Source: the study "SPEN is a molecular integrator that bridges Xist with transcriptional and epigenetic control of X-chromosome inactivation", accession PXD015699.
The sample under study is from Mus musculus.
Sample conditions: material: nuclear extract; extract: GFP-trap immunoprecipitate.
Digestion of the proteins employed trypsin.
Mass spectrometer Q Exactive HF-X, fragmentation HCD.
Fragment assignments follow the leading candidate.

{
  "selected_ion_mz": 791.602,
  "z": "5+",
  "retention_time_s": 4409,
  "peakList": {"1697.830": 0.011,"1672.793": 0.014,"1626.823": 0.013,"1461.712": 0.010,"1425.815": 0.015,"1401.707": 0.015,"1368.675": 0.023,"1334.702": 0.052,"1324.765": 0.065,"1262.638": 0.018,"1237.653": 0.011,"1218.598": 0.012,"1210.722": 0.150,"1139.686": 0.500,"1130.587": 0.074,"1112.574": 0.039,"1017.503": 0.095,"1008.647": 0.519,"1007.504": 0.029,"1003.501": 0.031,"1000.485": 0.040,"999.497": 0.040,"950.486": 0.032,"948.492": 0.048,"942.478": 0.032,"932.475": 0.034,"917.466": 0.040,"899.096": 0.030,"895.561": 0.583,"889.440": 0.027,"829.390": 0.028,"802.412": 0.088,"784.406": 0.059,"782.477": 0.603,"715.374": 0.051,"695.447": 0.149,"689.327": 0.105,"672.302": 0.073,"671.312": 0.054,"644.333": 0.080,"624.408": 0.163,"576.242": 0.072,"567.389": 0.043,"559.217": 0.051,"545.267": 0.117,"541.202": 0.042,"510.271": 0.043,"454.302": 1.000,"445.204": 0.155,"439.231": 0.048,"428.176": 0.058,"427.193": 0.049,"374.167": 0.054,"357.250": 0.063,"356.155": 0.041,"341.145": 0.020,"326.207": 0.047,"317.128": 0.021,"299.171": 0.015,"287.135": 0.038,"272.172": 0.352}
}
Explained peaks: 272.172 -> y2 +PR | 545.267 -> y5 +GTD | 644.333 -> y6 +V | 715.374 -> y7 +A | 1237.653 -> y13 | 1334.702 -> y14 +P | 510.271 -> b4 | 439.231 -> b8++ | 948.492 -> b9 +A
Assignment: FSKFPAAQAPDPNEIPKIETDHWPGPPSLAAVGTDPR [0.90]
Modified residues: none
Elemental formula: C180H269N47O54
Calculated monoisotopic mass: 3952.9748 Da
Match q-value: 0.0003
Protein match: Actin-binding LIM protein 1 (Ablim1, Q8K4G5)
Measured neutral mass: 3952.974 Da
Residues the ladder does not order: F1-F4, P5-Q8, P10-W23, G25-A30, G33-D35, P36-R37
Likely interfering peptide: ASTNAMLISAGLPPLK (2+), giving 357.250 -> y3 | 374.167 -> b4 | 445.204 -> b5 | 454.302 -> y4 | 567.389 -> y5 | 576.242 -> b6 | 624.408 -> y6 | 689.327 -> b7 | 695.447 -> y7 | 782.477 -> y8 | 802.412 -> b8 | 889.440 -> b9 | 895.561 -> y9 | 1008.647 -> y10 | 1017.503 -> b11 | 1130.587 -> b12 | 1139.686 -> y11 | 1210.722 -> y12 | 1324.765 -> y13 | 1425.815 -> y14